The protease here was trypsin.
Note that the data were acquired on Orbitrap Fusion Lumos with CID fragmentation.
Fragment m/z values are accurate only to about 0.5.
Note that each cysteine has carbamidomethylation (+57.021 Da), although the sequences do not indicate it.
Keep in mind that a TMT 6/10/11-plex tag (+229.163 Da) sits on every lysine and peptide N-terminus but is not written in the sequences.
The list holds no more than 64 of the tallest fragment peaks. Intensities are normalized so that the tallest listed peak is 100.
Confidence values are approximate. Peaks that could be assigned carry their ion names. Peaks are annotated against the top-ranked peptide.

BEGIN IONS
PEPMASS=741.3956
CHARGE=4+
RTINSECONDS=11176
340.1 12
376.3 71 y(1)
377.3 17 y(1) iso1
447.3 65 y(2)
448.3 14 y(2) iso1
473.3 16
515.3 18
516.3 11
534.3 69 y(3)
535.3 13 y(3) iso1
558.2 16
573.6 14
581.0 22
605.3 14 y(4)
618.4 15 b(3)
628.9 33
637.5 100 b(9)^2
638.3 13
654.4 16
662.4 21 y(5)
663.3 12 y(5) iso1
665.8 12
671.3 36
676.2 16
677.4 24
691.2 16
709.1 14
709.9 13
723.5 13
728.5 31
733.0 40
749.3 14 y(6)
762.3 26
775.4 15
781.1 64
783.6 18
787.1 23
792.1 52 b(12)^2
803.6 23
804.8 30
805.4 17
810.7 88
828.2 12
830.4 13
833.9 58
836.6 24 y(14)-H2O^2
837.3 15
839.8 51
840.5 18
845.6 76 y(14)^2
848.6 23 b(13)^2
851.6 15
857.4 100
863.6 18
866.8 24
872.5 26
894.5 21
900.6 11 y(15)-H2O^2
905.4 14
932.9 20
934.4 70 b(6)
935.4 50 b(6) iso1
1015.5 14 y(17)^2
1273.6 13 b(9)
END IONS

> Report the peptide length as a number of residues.
The peptide has 23 residues.

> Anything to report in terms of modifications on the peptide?
Yes, the peptide has oxidation on M16.

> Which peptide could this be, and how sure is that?
QFIDSNPNQPLVILEM[+15.9949]ESGASAK (secure)

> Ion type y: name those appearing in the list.
y1, y2, y3, y4, y5, y6, y14 and y17.

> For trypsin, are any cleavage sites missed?
None present.